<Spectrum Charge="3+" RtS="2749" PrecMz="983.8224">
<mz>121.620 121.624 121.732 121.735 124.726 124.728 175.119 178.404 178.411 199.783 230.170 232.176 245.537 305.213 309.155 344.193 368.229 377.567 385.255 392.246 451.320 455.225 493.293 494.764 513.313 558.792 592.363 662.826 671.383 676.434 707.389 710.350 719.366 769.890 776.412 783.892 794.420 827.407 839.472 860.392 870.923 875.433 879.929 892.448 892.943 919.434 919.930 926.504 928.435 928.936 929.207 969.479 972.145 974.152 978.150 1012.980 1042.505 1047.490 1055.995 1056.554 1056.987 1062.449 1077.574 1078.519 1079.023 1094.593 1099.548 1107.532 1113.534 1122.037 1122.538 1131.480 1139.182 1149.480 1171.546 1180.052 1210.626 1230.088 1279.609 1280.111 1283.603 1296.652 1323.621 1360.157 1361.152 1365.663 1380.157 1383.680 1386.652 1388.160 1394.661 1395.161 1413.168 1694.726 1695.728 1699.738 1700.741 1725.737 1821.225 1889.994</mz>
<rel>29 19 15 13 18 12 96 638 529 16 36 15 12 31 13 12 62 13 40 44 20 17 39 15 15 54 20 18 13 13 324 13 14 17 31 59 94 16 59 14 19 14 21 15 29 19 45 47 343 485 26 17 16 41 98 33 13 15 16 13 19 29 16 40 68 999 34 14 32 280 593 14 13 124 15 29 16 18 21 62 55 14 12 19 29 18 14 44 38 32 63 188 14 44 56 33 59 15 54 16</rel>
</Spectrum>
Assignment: (+304.21)-STVDSPPWQLESSDPASPAASQPLR with a sodium ion in place of a proton (+21.982 Da); the site is not settled
Probability correct: 90%
Close rivals: none
Organism: Homo sapiens
Explained peaks:
175.119 → y(1)
305.213 → whole tag
368.229 → y(3)-NH3
385.255 → y(3)
392.246 → b(1)
455.225 → internal PAASQ
493.293 → b(2)
513.313 → y(4)
592.363 → b(3)
671.383 → y(6)
707.389 → b(4)
776.412 → b(5)-H2O
794.420 → b(5)
839.472 → y(8)
926.504 → y(9)
978.150 → p-NH3+++
1077.574 → y(11)-NH3
1078.519 → y(20)++
1079.023 → y(20)++ M+1
1094.593 → y(11)
1113.534 → y(21)-NH3++
1122.037 → y(21)++
1122.538 → y(21)++ M+1
1279.609 → y(24)++
1280.111 → y(24)++ M+1
1296.652 → y(13)
1365.663 → y(14)-H2O
1383.680 → y(14)

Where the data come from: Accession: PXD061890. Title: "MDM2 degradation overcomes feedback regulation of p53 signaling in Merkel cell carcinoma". Sample source (organism): Homo sapiens. The peptides come from proteins digested with trypsin. Spectra from Orbitrap Fusion Lumos, fragmentation method HCD.